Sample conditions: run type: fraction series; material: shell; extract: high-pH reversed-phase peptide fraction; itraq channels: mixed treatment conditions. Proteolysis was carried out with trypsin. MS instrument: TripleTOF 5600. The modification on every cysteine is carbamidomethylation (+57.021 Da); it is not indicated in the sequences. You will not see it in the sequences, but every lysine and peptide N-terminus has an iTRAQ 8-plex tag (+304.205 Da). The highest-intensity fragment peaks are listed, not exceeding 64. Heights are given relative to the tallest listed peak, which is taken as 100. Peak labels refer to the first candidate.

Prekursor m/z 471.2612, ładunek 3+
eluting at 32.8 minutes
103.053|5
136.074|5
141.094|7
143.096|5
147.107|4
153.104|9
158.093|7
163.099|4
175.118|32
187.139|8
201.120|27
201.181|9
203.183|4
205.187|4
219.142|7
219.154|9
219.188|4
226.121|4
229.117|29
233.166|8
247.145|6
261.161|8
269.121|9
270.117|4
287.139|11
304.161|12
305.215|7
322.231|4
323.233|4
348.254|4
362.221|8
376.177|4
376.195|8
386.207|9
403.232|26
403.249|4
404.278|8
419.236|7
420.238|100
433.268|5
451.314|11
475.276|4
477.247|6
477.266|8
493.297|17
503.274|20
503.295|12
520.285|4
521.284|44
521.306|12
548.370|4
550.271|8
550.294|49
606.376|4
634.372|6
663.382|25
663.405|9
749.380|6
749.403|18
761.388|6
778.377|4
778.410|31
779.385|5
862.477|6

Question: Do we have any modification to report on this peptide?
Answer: No, nothing to report.

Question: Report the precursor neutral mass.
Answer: The expression (m/z − 1.00728) × 3 evaluates to 1410.762 Da.

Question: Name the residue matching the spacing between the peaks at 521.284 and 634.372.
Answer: They sit 113.088 apart, and that matches leucine or isoleucine (L/I) (residue mass 113.084).

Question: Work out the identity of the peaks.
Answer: 175.118: y1 +R | 304.161: y2 +E | 403.232: y3 +V | 550.294: y4 +F | 663.382: y5 +L | 778.410: y6 +D | 420.238: b1 +D | 521.284: b2 +T | 634.372: b3 +I | 749.403: b4 +D | 862.477: b5 +L | 158.093: y1-NH3 | 287.139: y2-NH3 | 386.207: y3-NH3 | 761.388: y6-NH3 | 503.274: b2-H2O | 493.297: a2 | 606.376: a3 | 229.117: internal ID | 233.166: internal LF-CO | 247.145: internal FV | 261.161: internal LF

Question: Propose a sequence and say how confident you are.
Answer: DTIDLFVER
Match confidence: confident

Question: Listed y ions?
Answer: y1, y2, y3, y4, y5 and y6.

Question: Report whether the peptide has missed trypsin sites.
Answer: Zero missed sites.

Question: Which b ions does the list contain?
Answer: b1, b2, b3, b4 and b5.